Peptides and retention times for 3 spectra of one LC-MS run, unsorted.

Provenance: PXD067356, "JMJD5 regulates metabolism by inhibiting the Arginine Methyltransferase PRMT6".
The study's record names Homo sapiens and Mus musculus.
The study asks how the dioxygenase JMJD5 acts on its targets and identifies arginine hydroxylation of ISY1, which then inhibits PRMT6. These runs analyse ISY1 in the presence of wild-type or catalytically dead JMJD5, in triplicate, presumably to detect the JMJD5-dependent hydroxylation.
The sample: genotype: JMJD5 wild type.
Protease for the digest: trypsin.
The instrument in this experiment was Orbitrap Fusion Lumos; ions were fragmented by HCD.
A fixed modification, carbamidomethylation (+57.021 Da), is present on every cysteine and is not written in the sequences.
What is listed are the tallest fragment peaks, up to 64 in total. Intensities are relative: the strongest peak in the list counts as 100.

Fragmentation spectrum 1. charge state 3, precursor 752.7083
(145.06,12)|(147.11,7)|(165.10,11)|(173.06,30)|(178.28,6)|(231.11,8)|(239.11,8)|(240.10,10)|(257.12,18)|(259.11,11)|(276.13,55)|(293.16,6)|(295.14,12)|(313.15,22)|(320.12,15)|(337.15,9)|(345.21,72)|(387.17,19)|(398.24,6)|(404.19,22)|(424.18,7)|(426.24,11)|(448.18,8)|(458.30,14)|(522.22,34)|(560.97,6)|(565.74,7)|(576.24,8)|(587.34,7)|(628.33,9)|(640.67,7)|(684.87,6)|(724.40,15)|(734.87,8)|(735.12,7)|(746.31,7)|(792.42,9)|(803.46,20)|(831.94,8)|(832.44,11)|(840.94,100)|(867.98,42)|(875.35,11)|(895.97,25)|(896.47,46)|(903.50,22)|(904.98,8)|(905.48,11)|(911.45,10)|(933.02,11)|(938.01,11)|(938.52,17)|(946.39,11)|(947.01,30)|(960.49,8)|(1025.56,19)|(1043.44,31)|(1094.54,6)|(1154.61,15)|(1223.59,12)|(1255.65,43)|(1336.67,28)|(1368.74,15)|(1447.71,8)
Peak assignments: 840.94 = y15++ | 345.21 = y3+ | 276.13 = int(FQ) | 896.47 = y16-NH3++ | 1255.65 = y11+ | 173.06 = b1+ | 895.97 = y16-H2O++ | 404.19 = int(FQQ) | 313.15 = int(QPS) | 1025.56 = y9+ | 257.12 = int(QQ) | 320.12 = b2+ | 724.40 = y6+ | 1154.61 = y10+ | 1368.74 = y12+ | 458.30 = y4+ | 145.06 = a1+ | 295.14 = int(QPS-H2O) | 905.48 = y16++ M+1 | 426.24 = int(PSQI) | 832.44 = y15-NH3++ | 628.33 = y11++ | 792.42 = y14++ | 960.49 = y17-NH3++ | 576.24 = b4+ | 448.18 = b3+ | 904.98 = y16++ | 831.94 = y15-H2O++ | 147.11 = y1+ | 587.34 = y5+ | 684.87 = y12++
Peptide call: [+43.0058]-EFQQPSQITESTIHEIPTK (0.90)
Recorded at 40.3 min

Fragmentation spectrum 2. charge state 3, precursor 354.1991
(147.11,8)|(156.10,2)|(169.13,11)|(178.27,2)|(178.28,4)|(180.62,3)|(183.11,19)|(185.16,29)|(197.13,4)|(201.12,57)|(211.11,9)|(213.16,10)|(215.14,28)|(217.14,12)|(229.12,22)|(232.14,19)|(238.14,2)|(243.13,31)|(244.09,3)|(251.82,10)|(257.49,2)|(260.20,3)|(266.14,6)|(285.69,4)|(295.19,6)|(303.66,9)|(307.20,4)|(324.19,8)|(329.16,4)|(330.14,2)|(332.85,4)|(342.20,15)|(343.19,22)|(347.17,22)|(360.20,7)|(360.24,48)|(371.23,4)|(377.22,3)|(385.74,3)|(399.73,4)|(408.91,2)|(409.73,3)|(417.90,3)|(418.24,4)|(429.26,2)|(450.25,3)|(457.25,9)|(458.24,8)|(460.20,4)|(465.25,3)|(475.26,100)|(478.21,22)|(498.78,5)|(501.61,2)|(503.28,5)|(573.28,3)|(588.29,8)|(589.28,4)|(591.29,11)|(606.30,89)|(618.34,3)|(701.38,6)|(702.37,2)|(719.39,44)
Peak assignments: 475.26 = y4+ | 606.30 = y5+ | 201.12 = int(EV-CO) | 360.24 = y3+ | 719.39 = y6+ | 243.13 = b2+ | 185.16 = int(VL-CO) | 215.14 = a2+ | 229.12 = int(EV) | 342.20 = b3+ | 213.16 = int(VL) | 457.25 = y4-H2O+ | 211.11 = int(EV-H2O) | 303.66 = y5++ | 324.19 = b3-H2O+ | 147.11 = y1+ | 458.24 = y4-NH3+ | 360.20 = y6++ | 460.20 = int(MN[+0.9840]GR) | 589.28 = y5-NH3+ | 329.16 = int(N[+0.9840]GR) | 409.73 = y7++ | 465.25 = y8-H2O++ | 180.62 = y3++ | 238.14 = y4++ | 702.37 = y6-NH3+
Peptide call: IEVLMN[+0.9840]GRK (0.99)
Recorded at 26.9 min

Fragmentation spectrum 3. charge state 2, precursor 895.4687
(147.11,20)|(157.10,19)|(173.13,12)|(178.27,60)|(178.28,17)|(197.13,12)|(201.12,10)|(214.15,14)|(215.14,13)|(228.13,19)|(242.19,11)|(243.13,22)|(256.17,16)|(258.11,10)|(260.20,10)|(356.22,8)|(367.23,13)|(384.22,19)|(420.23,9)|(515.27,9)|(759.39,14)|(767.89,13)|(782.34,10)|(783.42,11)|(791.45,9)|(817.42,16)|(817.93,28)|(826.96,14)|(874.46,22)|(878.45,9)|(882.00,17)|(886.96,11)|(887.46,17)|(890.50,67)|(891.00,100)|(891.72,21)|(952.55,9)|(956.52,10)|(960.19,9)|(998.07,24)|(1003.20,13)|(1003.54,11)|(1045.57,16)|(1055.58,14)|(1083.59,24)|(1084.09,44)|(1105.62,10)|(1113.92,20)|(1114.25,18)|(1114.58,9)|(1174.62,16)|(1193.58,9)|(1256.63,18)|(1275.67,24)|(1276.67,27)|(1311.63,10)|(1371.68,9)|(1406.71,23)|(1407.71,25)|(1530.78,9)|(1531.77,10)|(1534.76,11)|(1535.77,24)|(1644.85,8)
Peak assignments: 817.93 = y14++ M+1 | 1276.67 = y11+ M+1 | 1407.71 = y12+ M+1 | 1275.67 = y11+ | 1406.71 = y12+ | 147.11 = y1+ | 157.10 = b1+ | 384.22 = b3+ | 1174.62 = y10+ | 1045.57 = y9+ | 256.17 = b2+ | 817.42 = y14++ | 767.89 = y13++ | 1534.76 = y13+ | 242.19 = y2-H2O+ | 260.20 = y2+ | 420.23 = y3+ | 515.27 = b4+
Peptide call: [+43.0058]-IVQMTEAEVRGLCIK (0.90)
Recorded at 51.9 min